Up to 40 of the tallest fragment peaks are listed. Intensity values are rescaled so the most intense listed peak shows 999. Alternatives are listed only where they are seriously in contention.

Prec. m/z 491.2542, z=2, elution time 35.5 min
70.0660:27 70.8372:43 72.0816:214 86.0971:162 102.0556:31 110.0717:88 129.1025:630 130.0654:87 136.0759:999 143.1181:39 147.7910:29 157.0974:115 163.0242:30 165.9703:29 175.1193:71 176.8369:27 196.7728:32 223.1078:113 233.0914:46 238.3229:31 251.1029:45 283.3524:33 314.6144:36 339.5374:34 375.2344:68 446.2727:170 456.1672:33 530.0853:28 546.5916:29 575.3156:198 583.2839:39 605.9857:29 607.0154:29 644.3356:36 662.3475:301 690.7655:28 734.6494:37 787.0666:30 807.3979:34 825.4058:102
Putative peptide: GVYSEASLR
Confidence: 0.99
Modifications: none
Formula: C42H68N12O15
Monoisotopic mass: 980.4927 Da
Mass error: +1.2 ppm
Share of listed intensity explained: 79%
Bond coverage: 6 of 8
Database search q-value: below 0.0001
Protein: MICOS complex subunit MIC60 (immt, A0A8C4DWH4)
Location: 636-644
Protein's organism: Dicentrarchus labrax
Precursor neutral mass: 980.494 Da
Assignments:
175.1193: y1 +R
375.2344: y3 +SL
446.2727: y4 +A
575.3156: y5 +E
662.3475: y6 +S
825.4058: y7 +Y
157.0974: b2 +GV
644.3356: y6-18
129.1025: a2
223.1078: int. YS-28
233.0914: int. YS-18
251.1029: int. YS
72.0816: V immonium
86.0971: L/I immonium
102.0556: E immonium
136.0759: Y immonium

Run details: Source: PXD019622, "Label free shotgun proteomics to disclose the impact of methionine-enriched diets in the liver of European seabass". The sample originates from Dicentrarchus labrax. Conditions of this sample: material: liver; time: 85 days of feeding. Enzyme used for proteolysis: trypsin. Data were collected on Q Exactive.